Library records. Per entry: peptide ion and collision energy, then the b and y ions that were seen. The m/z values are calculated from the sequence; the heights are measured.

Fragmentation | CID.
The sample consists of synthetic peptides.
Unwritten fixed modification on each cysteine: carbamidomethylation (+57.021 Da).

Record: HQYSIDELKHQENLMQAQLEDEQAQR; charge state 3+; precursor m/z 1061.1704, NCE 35
-----
[374.215,3] y3
[429.188,4] b3
[502.273,11] y4
[516.220,2] b4
[557.780,2] b9++
[629.304,2] b5
[631.316,36] y5
[658.315,3] y11++
[690.339,4] b11++
[723.836,1] y12++
[744.331,20] b6
[746.343,26] y6
[754.860,7] b12++
[780.378,1] y13++
[811.882,5] b13++
[837.399,3] y14++
[868.424,25] b14++
[873.374,10] b7
[875.385,36] y7
[933.944,46] b15++
[965.950,5] y16++
[986.458,17] b8
[988.469,39] y8
[997.973,29] b16++
[1033.492,52] b17++
[1034.479,69] y17++
[1097.521,32] b18++
[1098.527,38] y18++
[1114.553,16] b9
[1116.528,27] y9
[1154.063,39] b19++
[1155.069,25] y19++
[1187.565,39] y10
[1218.584,24] b20++
[1219.590,41] y20++
[1251.612,3] b10
[1276.098,42] b21++
[1277.104,35] y21++
[1315.624,29] y11
[1333.646,8] y22++
[1340.619,12] b22++
[1377.162,33] y23++
[1379.670,3] b11
[1404.648,9] b23++
[1440.167,5] b24++
[1446.664,26] y12
[1458.693,100] y24++
[1504.196,17] b25++
[1508.713,2] b12
[1522.723,12] y25++
[1559.748,7] y13
[1622.756,1] b13
[1673.791,8] y14
[1735.840,2] b14
[1802.834,7] y15
[1866.880,2] b15
[1930.892,4] y16
-----

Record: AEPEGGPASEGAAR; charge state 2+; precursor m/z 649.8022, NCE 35
-----
[374.215,1] y4
[541.225,2] b6
[549.762,100] y12++
[758.379,2] y8
[815.401,2] y9
[872.422,3] y10
[1098.517,3] y12
-----

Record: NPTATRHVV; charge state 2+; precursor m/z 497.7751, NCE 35
-----
[212.103,4] b2
[217.155,3] y2
[313.151,3] b3
[354.214,3] y3
[384.188,6] b4
[389.701,37] b7++
[392.227,23] y7++
[439.236,100] b8++
[440.754,36] y8++
[485.235,2] b5
[611.362,15] y5
[641.337,4] b6
[682.399,15] y6
[778.395,17] b7
[783.447,6] y7
-----

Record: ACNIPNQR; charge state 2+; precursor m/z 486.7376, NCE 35
-----
[232.075,14] b2
[346.118,11] b3
[417.220,2] y3
[451.219,3] y7++
[459.202,51] b4
[514.273,100] y4
[627.357,8] y5
[741.400,26] y6
-----

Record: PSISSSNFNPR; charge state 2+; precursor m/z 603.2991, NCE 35
-----
[175.119,2] y1
[185.092,9] b2
[272.172,23] y2
[298.176,10] b3
[324.167,2] y5++
[367.683,9] y6++
[385.208,11] b4
[386.215,24] y3
[454.715,7] y8++
[472.240,6] b5
[511.257,10] y9++
[533.283,16] y4
[554.773,3] y10++
[559.272,4] b6
[647.326,18] y5
[673.315,5] b7
[734.358,44] y6
[820.384,7] b8
[821.390,48] y7
[908.422,100] y8
[934.427,10] b9
[1021.506,42] y9
[1031.479,1] b10
[1108.538,18] y10
-----